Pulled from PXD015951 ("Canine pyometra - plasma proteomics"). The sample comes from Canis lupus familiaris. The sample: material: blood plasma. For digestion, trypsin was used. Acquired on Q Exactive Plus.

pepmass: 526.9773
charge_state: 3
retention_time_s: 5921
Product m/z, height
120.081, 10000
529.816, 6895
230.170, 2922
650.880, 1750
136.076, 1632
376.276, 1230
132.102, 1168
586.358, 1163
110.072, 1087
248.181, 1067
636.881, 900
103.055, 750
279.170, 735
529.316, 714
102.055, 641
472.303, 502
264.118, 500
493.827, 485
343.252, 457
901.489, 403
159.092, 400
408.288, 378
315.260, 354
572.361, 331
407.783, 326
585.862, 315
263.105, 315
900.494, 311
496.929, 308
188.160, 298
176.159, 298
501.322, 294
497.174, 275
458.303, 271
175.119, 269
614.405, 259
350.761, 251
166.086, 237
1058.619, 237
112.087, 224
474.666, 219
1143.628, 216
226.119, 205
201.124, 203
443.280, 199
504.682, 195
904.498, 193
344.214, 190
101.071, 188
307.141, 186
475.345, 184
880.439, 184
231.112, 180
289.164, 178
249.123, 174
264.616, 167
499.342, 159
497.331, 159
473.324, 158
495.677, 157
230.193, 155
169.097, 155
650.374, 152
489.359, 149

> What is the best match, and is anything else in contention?
  [TMT6plex]-LK[TMT6plex]NEDLEFL [0.99]

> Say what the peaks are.
102.055 imm. E; 120.081 imm. F; 132.102 y1; 230.170 cleaved tag; 279.170 y2; 315.260 a1; 343.252 b1; 350.761 b2 2+; 407.783 b3 2+; 472.303 b4 2+; 529.816 b5 2+; 586.358 b6 2+; 650.880 b7 2+; 1058.619 b5

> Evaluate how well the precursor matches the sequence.
The m/z should be 526.9763 in theory, so the error is +1.9 ppm.

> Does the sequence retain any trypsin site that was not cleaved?
missed=1; after K2.